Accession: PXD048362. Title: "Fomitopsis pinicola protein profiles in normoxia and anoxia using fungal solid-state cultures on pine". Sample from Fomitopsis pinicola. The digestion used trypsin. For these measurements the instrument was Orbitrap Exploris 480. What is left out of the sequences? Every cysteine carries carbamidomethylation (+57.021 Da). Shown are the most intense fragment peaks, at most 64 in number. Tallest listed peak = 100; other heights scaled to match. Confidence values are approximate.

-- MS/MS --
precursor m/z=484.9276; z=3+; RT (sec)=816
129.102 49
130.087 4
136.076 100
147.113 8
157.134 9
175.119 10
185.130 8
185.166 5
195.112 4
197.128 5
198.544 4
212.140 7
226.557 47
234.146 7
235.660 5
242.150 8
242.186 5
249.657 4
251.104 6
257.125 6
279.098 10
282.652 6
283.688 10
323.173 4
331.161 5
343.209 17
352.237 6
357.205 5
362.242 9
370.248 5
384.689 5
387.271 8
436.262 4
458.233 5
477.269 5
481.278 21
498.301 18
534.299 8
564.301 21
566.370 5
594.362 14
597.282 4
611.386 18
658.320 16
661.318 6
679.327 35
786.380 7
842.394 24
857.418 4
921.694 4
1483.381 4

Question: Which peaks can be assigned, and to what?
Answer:
129.102: y1-H2O
130.087: y1-NH3
136.076: imm. Y
147.113: y1
234.146: y2
242.150: internal LQ
242.186: b2
249.657: b4^2+
251.104: internal YD-CO
257.125: internal QQ
279.098: internal YD
282.652: y5^2+
331.161: y6-H2O^2+
352.237: b3-H2O
362.242: y3
370.248: b3
477.269: y4
481.278: b4-NH3
498.301: b4
564.301: y5
594.362: b5-NH3
611.386: b5
661.318: y6-H2O
679.327: y6
842.394: y7

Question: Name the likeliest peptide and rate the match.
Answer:
  KLQQIYDSDKSK, probability 99%